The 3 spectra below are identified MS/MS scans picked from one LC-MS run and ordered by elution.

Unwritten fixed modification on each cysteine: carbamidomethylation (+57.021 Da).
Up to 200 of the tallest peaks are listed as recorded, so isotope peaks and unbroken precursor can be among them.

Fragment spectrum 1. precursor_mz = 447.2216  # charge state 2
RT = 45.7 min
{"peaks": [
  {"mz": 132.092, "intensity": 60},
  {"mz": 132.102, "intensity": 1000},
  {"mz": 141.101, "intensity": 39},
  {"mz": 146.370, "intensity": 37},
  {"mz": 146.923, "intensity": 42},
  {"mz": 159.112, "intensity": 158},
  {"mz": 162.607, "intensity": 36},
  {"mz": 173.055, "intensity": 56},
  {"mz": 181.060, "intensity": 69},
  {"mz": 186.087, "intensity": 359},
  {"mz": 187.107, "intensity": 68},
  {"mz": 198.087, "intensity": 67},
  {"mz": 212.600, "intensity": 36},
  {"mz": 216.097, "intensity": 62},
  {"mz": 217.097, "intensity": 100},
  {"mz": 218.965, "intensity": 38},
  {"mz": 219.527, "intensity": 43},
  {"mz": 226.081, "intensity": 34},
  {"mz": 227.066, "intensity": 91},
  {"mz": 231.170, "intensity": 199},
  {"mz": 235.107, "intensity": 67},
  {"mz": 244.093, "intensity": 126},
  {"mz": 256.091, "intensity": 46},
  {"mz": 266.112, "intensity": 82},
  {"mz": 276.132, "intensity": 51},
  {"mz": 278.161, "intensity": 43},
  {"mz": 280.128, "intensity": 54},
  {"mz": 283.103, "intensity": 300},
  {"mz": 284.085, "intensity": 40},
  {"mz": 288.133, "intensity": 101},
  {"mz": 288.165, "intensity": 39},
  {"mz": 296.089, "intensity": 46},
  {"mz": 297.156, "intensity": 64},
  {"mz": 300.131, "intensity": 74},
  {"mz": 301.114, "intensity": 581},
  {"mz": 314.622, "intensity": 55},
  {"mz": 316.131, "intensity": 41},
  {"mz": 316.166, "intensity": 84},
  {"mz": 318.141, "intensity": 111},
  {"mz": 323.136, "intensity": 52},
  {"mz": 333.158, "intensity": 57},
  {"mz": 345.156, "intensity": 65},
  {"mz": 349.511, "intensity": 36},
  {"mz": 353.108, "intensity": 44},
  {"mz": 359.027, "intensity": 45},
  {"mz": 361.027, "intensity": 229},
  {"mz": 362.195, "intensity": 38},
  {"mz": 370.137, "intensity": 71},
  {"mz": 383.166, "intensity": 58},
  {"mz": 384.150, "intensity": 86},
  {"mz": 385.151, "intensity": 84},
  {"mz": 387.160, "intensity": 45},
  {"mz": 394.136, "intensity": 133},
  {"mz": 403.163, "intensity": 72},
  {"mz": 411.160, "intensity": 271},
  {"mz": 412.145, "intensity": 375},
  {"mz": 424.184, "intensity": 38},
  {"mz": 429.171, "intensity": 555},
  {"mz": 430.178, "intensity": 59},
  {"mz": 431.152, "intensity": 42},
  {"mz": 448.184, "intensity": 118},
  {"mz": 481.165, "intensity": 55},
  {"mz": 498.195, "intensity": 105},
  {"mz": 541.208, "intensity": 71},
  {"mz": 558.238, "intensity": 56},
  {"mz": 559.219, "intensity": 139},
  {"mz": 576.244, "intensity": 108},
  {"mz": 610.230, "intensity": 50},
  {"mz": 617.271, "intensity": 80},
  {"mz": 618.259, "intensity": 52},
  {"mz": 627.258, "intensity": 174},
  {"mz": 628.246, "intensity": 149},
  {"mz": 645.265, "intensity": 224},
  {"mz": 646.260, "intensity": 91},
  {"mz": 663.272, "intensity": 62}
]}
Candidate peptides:
  QDGQFSVL	99%
Backbone bonds with an ion: 6 of 7 | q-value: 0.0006 | Protein: Alpha-2-HS-glycoprotein (AHSG, P12763)
Peak labels:
mz,ion
132.102,y1
231.170,y2
244.093,b2
301.114,b3
429.171,b4
576.244,b5
663.272,b6
226.081,b2-H2O
227.066,b2-NH3
283.103,b3-H2O
284.085,b3-NH3
411.160,b4-H2O
412.145,b4-NH3
559.219,b5-NH3
645.265,b6-H2O
216.097,a2
159.112,int. SV-CO
173.055,int. DG
186.087,int. GQ
187.107,int. SV
217.097,int. FS-H2O
235.107,int. FS
276.132,int. QF
333.158,int. GQF
448.184,int. DGQF
430.178,b4 isotope

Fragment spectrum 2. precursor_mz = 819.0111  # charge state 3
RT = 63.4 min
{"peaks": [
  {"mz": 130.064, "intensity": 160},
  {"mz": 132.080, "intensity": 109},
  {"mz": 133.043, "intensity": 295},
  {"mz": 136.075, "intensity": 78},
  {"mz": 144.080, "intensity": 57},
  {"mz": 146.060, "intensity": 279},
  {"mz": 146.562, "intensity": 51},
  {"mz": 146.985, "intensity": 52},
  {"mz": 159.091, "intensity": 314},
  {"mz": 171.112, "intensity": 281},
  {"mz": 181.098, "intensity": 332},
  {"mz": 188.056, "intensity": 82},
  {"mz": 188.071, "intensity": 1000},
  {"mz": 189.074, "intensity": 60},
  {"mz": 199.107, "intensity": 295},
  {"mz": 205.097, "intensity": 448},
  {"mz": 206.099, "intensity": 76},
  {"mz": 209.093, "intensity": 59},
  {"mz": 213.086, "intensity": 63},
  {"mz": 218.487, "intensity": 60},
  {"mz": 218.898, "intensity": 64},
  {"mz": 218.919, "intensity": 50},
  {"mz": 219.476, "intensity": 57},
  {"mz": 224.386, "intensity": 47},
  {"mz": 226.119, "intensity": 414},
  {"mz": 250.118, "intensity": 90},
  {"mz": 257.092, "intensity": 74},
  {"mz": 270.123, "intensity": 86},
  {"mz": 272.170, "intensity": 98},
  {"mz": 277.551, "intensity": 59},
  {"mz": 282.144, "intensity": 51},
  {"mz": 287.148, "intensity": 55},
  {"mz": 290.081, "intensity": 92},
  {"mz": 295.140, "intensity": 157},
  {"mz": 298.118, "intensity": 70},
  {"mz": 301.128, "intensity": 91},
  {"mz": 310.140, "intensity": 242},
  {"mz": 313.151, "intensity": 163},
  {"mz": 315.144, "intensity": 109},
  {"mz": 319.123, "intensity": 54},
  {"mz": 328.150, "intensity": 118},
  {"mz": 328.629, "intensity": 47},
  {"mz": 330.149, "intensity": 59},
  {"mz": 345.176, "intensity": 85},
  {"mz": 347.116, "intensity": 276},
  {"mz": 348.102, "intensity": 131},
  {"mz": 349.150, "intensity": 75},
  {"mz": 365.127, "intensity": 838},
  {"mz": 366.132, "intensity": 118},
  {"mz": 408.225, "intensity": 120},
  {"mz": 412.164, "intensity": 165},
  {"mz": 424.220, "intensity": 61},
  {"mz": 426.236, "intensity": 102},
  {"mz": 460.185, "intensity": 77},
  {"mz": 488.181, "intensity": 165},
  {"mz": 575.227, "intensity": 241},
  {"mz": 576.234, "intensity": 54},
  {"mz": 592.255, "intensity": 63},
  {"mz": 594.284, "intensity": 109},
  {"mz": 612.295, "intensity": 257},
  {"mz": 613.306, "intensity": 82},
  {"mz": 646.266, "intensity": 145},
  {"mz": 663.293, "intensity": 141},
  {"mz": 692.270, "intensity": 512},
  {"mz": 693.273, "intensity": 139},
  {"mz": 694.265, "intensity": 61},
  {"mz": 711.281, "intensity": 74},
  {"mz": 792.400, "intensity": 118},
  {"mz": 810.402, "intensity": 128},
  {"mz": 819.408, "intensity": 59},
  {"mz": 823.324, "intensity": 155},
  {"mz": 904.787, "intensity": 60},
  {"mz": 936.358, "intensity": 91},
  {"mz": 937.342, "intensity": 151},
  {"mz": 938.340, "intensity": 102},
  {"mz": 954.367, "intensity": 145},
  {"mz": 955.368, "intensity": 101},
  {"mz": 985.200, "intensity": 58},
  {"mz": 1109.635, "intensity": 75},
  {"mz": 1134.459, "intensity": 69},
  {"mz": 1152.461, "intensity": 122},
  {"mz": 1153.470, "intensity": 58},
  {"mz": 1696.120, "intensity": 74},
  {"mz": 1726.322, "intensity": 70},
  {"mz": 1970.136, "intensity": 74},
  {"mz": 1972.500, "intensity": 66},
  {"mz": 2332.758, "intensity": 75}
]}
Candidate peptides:
  QWNYACMPTPQSLGEPTECW	90%
Backbone bonds with an ion: 9 of 19 | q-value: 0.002 | Protein: Dermatopontin (Dpt, Q9QZZ6)
Peak labels:
mz,ion
205.097,y1
365.127,y2
692.270,y5
315.144,b2
592.255,b4
663.293,b5
823.324,b6
954.367,b7
1152.461,b9
347.116,y2-H2O
298.118,b2-NH3
412.164,b3-NH3
575.227,b4-NH3
646.266,b5-NH3
936.358,b7-H2O
937.342,b7-NH3
1134.459,b9-H2O
287.148,a2
295.140,int. PQS-H2O
310.140,int. EPT-H2O
313.151,int. PQS
328.150,int. EPT
330.149,int. MPT
349.150,int. NYA
424.220,int. PTPQ
426.236,int. PQSL
488.181,int. PTEC
612.295,int. PQSLGE
133.043,Imm-C(cam)
136.075,Imm-Y
159.091,Imm-W
206.099,y1 isotope
366.132,y2 isotope
576.234,b4-NH3 isotope
693.273,y5 isotope
938.340,b7-NH3 isotope
955.368,b7 isotope
1153.470,b9 isotope

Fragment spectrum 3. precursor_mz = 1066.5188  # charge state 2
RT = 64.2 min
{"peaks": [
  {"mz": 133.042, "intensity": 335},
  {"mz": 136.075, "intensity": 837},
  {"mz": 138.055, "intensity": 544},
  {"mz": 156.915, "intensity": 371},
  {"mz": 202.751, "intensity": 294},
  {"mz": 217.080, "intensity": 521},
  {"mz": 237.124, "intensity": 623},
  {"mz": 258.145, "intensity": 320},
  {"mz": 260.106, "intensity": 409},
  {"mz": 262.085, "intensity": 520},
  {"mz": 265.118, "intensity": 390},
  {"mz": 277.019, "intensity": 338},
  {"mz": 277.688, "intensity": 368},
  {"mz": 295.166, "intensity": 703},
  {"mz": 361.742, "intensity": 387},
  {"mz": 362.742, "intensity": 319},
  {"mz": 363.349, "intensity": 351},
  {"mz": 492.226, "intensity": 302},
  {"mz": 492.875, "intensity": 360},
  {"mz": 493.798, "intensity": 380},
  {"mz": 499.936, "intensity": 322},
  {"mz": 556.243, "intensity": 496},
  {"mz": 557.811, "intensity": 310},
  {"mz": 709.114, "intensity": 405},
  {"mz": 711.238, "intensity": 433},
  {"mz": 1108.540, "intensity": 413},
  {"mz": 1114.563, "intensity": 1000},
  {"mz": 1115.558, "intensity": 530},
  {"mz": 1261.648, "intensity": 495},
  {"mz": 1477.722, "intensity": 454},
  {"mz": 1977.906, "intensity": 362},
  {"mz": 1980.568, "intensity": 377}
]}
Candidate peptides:
  KVNAEGTVDTVFSEVCTYL	90%
Backbone bonds with an ion: 5 of 18 | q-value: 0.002 | Protein: Adenylate kinase isoenzyme 1 (Ak1, Q9R0Y5)
Peak labels:
mz,ion
295.166,y2
556.243,y4
1114.563,b11
1261.648,b12
1477.722,b14
258.145,int. GTV
133.042,Imm-C(cam)
136.075,Imm-Y
1115.558,b11 isotope

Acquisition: Origin (species): Mus musculus. Digest: trypsin. Precursors were fragmented using HCD; instrument: Q Exactive.